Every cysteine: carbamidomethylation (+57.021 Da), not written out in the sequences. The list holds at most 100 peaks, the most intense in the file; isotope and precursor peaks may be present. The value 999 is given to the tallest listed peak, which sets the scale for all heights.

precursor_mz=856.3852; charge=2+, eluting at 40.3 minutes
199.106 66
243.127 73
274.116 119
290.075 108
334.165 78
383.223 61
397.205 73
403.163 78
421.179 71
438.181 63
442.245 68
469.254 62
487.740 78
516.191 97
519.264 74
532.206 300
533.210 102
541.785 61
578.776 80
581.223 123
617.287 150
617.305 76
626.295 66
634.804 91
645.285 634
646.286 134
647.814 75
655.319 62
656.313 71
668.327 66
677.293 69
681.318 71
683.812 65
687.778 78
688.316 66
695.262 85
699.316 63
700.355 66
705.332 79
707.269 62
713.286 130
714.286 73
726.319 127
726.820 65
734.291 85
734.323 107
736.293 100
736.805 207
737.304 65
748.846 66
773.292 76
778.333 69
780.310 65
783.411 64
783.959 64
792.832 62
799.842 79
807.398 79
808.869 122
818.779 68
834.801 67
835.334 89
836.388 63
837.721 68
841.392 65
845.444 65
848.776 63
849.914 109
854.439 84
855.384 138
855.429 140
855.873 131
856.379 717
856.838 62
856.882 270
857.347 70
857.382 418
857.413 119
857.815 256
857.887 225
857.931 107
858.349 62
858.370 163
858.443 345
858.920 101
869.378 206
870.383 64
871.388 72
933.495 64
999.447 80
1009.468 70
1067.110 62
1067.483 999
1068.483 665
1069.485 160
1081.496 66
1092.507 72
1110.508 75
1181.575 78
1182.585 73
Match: LEECLPTGVYECNK
Confidence in the match: 90%
PTMs: only the fixed ones; Chemical formula: C72H114N18O26S2; Theoretical neutral mass: 1710.7593 Da; Error: -2.0 ppm; Share of listed intensity explained: 44%; Cleavages seen: 6 of 13; Protein's organism: Homo sapiens; Neutral mass: 1710.756 Da; Order not shown by the fragments: E2-C4, P6-T7, G8-V9, Y10-E11, C12-K14
Explained peaks: y9 = 1067.483; precursor 2+ = 856.379; y9 isotope = 1068.483; b5 = 645.285; precursor 2+ 2nd isotope = 857.382; b4 = 532.206; precursor 2+ isotope = 856.882; precursor 2+ 3rd isotope = 857.887; y7 = 869.378; y9 2nd isotope = 1069.485; b5 isotope = 646.286; y5 = 713.286; y12-H2O 2+ = 726.319; b4 isotope = 533.210; y13 2+ = 799.842; internal-ECL = 403.163; y5 isotope = 714.286; y3 = 421.179; y12-H2O 2+ isotope = 726.820; y7 isotope = 870.383

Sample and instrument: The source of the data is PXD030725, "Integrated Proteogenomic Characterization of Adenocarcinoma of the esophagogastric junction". The biological source of the sample is Homo sapiens. Tissue ground under liquid nitrogen, lysed, TCA precipitated, trypsin digested; phosphopeptides enriched by IMAC; nanoElute reversed-phase gradient, timsTOF Pro in PASEF mode. Experimental condition: material: esophagogastric junction tissue. The peptides come from proteins digested with trypsin.